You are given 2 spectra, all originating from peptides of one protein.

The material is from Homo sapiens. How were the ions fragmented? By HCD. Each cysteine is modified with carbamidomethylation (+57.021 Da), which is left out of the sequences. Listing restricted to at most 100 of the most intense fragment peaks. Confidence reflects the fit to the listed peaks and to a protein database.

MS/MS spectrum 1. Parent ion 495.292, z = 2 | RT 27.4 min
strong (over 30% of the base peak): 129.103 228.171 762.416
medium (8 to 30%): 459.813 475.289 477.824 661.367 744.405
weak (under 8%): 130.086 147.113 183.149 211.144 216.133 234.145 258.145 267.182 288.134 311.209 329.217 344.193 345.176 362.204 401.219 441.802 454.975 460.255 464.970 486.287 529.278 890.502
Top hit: VKTWLQSK
Reliability: high
Other contenders: -
Peak assignments:
- 147.113: y1
- 234.145: y2
- 362.204: y3
- 475.289: y4
- 661.367: y5
- 762.416: y6
- 890.502: y7
- 228.171: b2
- 329.217: b3
- 129.103: y1-H2O
- 130.086: y1-NH3
- 216.133: y2-H2O
- 344.193: y3-H2O
- 345.176: y3-NH3
- 744.405: y6-H2O
- 211.144: b2-NH3
- 311.209: b3-H2O
- 486.287: precursor-H2O++
- 288.134: internal TW
- 401.219: internal TWL
- 529.278: internal TWLQ

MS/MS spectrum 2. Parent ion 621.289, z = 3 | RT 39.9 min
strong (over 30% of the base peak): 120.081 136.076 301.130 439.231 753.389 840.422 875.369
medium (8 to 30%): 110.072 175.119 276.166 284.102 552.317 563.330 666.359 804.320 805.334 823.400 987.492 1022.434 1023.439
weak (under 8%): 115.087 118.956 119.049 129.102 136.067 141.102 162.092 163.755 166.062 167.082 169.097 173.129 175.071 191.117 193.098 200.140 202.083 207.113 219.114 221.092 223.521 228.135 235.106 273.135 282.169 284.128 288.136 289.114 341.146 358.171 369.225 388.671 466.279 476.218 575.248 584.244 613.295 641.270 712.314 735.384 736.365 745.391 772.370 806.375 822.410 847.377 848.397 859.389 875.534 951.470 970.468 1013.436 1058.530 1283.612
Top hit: YHPADGYAFSSNIYTR
Reliability: high
Other contenders: -
Peak assignments:
- 175.119: y1
- 276.166: y2
- 439.231: y3
- 552.317: y4
- 666.359: y5
- 753.389: y6
- 840.422: y7
- 987.492: y8
- 1058.530: y9
- 301.130: b2
- 584.244: b5
- 641.270: b6
- 875.369: b8
- 1022.434: b9
- 712.314: b13++
- 735.384: y6-H2O
- 736.365: y6-NH3
- 822.410: y7-H2O
- 823.400: y7-NH3
- 970.468: y8-NH3
- 772.370: y14-H2O++
- 273.135: a2
- 847.377: a8
- 141.102: internal PA-CO
- 169.097: internal PA
- 175.071: internal SS
- 191.117: internal AF-CO
- 193.098: internal GY-CO
- 200.140: internal NI-CO
- 202.083: internal SN
- 207.113: internal YA-CO
- 219.114: internal AF
- 221.092: internal GY
- 228.135: internal NI
- 235.106: internal YA
- 289.114: internal SSN
- 341.146: internal PADG
- 575.248: internal PADGYA
- 110.072: imm(H)
- 120.081: imm(F)
- 136.076: imm(Y)
- 1023.439: b9 isotope

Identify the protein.
Epidermal growth factor receptor kinase substrate 8 (EPS8, Q12929).

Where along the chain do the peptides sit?
YHPADGYAFSSNIYTR (485-500), VKTWLQSK (730-737).

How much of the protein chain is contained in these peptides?
The sequence coverage is 24 of 822 residues, equal to 3%.